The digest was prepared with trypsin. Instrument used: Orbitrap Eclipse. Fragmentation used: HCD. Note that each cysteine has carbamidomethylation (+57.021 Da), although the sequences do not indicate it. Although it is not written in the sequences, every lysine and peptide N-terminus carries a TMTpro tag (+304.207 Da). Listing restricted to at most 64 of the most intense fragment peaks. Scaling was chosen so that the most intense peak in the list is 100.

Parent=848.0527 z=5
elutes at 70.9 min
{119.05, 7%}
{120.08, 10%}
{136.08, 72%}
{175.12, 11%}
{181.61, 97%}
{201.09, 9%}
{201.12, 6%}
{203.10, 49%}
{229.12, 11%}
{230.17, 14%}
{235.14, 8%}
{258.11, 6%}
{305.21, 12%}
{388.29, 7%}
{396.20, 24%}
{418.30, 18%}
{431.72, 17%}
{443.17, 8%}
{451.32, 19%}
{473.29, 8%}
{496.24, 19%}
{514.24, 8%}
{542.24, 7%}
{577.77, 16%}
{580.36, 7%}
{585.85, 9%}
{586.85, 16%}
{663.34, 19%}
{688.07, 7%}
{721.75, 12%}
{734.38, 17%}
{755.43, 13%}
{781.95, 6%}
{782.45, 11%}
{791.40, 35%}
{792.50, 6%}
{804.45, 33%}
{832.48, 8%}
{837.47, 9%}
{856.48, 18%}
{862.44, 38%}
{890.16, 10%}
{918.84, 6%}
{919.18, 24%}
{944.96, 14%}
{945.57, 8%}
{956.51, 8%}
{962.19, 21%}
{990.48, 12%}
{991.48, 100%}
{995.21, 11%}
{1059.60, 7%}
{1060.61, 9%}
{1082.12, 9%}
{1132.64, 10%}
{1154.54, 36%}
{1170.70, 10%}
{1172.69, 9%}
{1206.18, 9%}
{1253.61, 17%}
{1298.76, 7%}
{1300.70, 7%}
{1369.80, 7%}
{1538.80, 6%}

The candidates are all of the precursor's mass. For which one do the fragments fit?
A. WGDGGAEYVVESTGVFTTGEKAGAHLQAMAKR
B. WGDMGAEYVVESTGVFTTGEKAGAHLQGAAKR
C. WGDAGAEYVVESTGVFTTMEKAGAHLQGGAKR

WGDAGAEYVVESTGVFTTMEKAGAHLQGGAKR, option C.

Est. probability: 0.99
Explained peaks:
- 175.12: y1 +R
- 792.50: y5
- 1170.70: y8 +HLQ
- 585.85: y8²⁺
- 1298.76: y10 +GA
- 1369.80: y11 +A
- 688.07: y14³⁺ +MEK
- 1082.12: y15²⁺ +T
- 721.75: y15³⁺
- 1132.64: y16²⁺ +T
- 755.43: y16³⁺
- 1206.18: y17²⁺ +F
- 804.45: y17³⁺
- 837.47: y18³⁺ +V
- 856.48: y19³⁺ +G
- 890.16: y20³⁺ +T
- 919.18: y21³⁺ +S
- 962.19: y22³⁺ +E
- 995.21: y23³⁺ +V
- 663.34: b3 +WGD
- 734.38: b4 +A
- 791.40: b5 +G
- 862.44: b6 +A
- 991.48: b7 +E
- 1154.54: b8 +Y
- 1253.61: b9 +V
- 201.09: int. AE
- 201.12: int. VE-CO
- 203.10: int. TT
- 229.12: int. VE
- 258.11: int. GAE
- 120.08: imm F
- 136.08: imm Y
- 305.21: tag ion